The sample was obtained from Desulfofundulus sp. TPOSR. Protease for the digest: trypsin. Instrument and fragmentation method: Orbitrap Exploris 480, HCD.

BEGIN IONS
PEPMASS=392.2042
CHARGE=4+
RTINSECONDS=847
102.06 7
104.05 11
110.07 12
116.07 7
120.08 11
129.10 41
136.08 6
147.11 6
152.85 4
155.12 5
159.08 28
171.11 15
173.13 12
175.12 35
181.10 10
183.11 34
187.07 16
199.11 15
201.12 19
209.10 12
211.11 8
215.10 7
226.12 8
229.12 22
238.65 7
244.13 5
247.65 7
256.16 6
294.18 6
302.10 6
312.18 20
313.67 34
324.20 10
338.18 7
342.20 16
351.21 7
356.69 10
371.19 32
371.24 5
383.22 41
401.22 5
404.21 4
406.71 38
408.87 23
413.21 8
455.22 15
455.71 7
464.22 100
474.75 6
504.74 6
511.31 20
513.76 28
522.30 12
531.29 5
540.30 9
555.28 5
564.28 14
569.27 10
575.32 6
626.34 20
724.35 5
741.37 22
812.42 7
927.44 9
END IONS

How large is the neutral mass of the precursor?
From (m/z − 1.00728) × 4 we get 1564.788 Da.

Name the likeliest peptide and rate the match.
EVLPTVDADDKAHR
Conf.: almost certain, 99%

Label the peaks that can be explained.
464.22	y(8)²⁺
383.22	y(3)
406.71	y(7)²⁺
175.12	y(1)
313.67	y(5)²⁺
371.19	y(6)²⁺
513.76	y(9)²⁺
159.08	DA-CO internal
408.87	y(11)³⁺
741.37	y(6)
229.12	b(2)
511.31	y(4)
626.34	y(5)
312.18	y(2)
201.12	a(2)
342.20	b(3)
187.07	DA internal
199.11	PT internal
455.22	y(8)-H2O²⁺
171.11	PT-CO internal
564.28	y(10)²⁺
522.30	b(5)-H2O
209.10	AH internal
110.07	imm H
181.10	PT-H2O internal
324.20	b(3)-H2O
927.44	y(8)
540.30	b(5)
211.11	b(2)-H2O
413.21	PTVD internal
812.42	y(7)
215.10	VD internal
102.06	a(1)
455.71	y(8)-NH3²⁺
256.16	y(4)²⁺
504.74	y(9)-H2O²⁺
302.10	DAD internal
244.13	DK internal
724.35	y(6)-NH3

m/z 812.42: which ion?
The peak at m/z 812.42 is the ion y(7), which here means the last 7 residues (ADDKAHR), charge 1+.

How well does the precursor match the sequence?
The expected m/z is 392.2034, making the error +2.0 ppm.

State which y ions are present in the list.
y1, y2, y3, y4, y5, y6, y7, y8, y9, y10 and y11.